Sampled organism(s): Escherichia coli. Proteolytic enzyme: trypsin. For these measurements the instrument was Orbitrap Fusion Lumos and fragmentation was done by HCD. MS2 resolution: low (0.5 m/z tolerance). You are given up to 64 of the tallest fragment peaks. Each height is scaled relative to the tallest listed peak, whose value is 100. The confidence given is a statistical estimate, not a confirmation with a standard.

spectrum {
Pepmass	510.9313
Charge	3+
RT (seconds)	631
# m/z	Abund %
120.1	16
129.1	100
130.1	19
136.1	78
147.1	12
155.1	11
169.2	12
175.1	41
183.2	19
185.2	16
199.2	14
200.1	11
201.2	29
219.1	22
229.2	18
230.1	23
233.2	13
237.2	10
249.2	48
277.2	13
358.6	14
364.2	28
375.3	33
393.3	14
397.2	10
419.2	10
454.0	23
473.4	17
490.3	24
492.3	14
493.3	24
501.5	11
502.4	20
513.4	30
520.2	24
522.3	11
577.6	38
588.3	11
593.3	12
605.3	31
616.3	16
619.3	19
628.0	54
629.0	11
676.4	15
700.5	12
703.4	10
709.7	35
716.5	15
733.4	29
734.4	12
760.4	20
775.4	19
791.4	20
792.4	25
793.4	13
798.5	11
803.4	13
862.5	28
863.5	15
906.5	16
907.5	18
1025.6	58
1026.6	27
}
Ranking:
#1 LYTKYEKDDSIR | 99%
Modifications: none
Calculated monoisotopic mass: 1529.7726 Da
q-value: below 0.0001
Protein match: Ribonucleoside-diphosphate reductase 1 subunit alpha (nrdA, P00452)
Residues: 378-389
Organism: Escherichia coli
Order taken from the database: S10-I11
Assignments: imm Y = 136.1, y(1) = 175.1, a(2) = 249.2, b(2) = 277.2, y(3) = 375.3, y(4) = 490.3, y(8)^2+ = 513.4, y(9)^2+ = 577.6, y(5)-17 = 588.3, y(5) = 605.3, y(10)^2+ = 628.0, y(11)^2+ = 709.7, y(6) = 733.4, y(6) isotope = 734.4, b(6) = 798.5, y(7) = 862.5, y(7) isotope = 863.5, y(8) = 1025.6, y(8) isotope = 1026.6